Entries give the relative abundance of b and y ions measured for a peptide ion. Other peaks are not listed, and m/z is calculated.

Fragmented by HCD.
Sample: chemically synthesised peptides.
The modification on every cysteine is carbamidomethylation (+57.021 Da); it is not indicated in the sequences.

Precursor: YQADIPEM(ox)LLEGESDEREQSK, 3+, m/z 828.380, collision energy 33
147.113 -> 26 "y1"
292.129 -> 67 "b2"
363.166 -> 11 "b3"
478.193 -> 23 "b4"
703.823 -> 10 "y12^2+"
776.390 -> 12 "y6"
946.931 -> 100 "y16^2+"
978.449 -> 19 "y8"
1003.473 -> 16 "y17^2+"
1096.505 -> 26 "y19^2+"
1125.497 -> 16 "b19^2+"
1164.513 -> 39 "y10"
1293.555 -> 34 "y11"
1406.639 -> 15 "y12"
1519.724 -> 16 "y13"

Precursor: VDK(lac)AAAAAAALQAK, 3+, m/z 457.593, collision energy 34
147.113 -> 22 "y1"
208.113 -> 2 "b3^2+"
215.103 -> 3 "b2"
218.150 -> 31 "y2"
230.150 -> 1 "y4^2+"
301.187 -> 4 "y6^2+"
314.669 -> 4 "b6^2+"
336.706 -> 2 "y7^2+"
346.208 -> 28 "y3"
350.187 -> 8 "b7^2+"
372.224 -> 100 "y8^2+"
385.706 -> 3 "b8^2+"
415.219 -> 19 "b3"
459.293 -> 60 "y4"
486.256 -> 17 "b4"
530.330 -> 92 "y5"
557.293 -> 38 "b5"
601.367 -> 84 "y6"
628.330 -> 51 "b6"
672.404 -> 41 "y7"
699.367 -> 37 "b7"
743.441 -> 13 "y8"
770.404 -> 10 "b8"
814.478 -> 2 "y9"
841.441 -> 2 "b9"
912.479 -> 2 "b10"

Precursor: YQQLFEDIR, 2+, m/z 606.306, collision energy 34
175.119 -> 16 "y1"
288.203 -> 100 "y2"
292.129 -> 41 "b2"
340.174 -> 2 "y5^2+"
403.230 -> 11 "y3"
420.188 -> 12 "b3"
532.273 -> 15 "y4"
533.272 -> 4 "b4"
679.341 -> 43 "y5"
680.340 -> 12 "b5"
792.425 -> 47 "y6"
809.383 -> 1 "b6"
920.484 -> 78 "y7"
1048.542 -> 4 "y8"

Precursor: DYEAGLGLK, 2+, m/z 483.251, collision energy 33
147.113 -> 100 "y1"
260.197 -> 12 "y2"
279.098 -> 19 "b2"
317.218 -> 30 "y3"
430.302 -> 7 "y4"
487.324 -> 23 "y5"
558.361 -> 55 "y6"
687.404 -> 71 "y7"
819.388 -> 10 "b8"

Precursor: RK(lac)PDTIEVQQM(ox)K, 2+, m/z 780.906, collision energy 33
147.113 -> 44 "y1"
294.148 -> 36 "y2"
456.743 -> 22 "b7^2+"
506.277 -> 19 "b8^2+"
569.304 -> 43 "b4"
570.306 -> 27 "b9^2+"
634.336 -> 17 "b10^2+"
783.436 -> 38 "b6"
912.479 -> 100 "b7"
1011.547 -> 54 "b8"
1139.605 -> 87 "b9"
1267.664 -> 48 "b10"

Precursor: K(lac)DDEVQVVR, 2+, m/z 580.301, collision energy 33
175.119 -> 23 "y1"
274.187 -> 19 "y2"
316.150 -> 27 "b2"
373.256 -> 20 "y3"
431.177 -> 23 "b3"
501.314 -> 42 "y4"
560.220 -> 13 "b4"
600.383 -> 39 "y5"
659.288 -> 4 "b5"
729.425 -> 33 "y6"
787.347 -> 3 "b6"
844.452 -> 95 "y7"
886.415 -> 1 "b7"
959.479 -> 100 "y8"
985.484 -> 1 "b8"